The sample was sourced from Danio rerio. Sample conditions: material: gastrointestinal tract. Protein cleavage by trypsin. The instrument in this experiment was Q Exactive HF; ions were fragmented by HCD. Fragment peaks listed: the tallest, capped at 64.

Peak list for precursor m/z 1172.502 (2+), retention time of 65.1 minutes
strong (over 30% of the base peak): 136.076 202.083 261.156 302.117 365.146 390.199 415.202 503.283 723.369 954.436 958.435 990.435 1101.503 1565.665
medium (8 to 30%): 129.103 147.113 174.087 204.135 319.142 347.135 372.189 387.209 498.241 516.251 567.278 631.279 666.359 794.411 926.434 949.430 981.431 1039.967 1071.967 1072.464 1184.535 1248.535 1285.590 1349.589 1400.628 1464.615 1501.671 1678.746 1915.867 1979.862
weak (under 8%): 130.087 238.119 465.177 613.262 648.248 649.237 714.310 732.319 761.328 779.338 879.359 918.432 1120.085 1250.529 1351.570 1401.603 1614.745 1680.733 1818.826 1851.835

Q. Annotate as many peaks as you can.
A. y1 147.113, y2 204.135, y3 261.156, y4 390.199, y5 503.283, y7 723.369, y8 794.411, y9 954.436, y10 1101.503, y11 1248.535, y12 1349.589, y13 1464.615, y14 1565.665, y15 1678.746, y18 1979.862, y18²⁺ 990.435, y19²⁺ 1071.967, b2 202.083, b3 365.146, b7 779.338, y1-H2O 129.103, y1-NH3 130.087, y4-H2O 372.189, y11-CH4SO 1184.535, y12-CH4SO 1285.590, y14-CH4SO 1501.671, y15-CH4SO 1614.745, y18-CH4SO 1915.867, y18-CH4SO²⁺ 958.435, y18-H2O²⁺ 981.431, y19-CH4SO²⁺ 1039.967, b3-H2O 347.135, b6-H2O 648.248, b7-H2O 761.328, a2 174.087, int PGM[Oxidation] 302.117, int PGM[Oxidation]I 415.202, int PGM[Oxidation]IT 516.251, int PGM[Oxidation]ITD 631.279, immonium Y 136.076, y19²⁺ iso1 1072.464

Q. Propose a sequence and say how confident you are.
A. NSYPGM[Oxidation]ITDTM[Oxidation]FC[Carbamidomethyl]AGYLEGGK
Chance of being right: 0.98

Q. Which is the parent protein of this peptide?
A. Serine protease 59, tandem duplicate 2 isoform X1 (prss59.2, A0AC58HF42), residues 183 to 203; number of other genes with the same peptide: 1.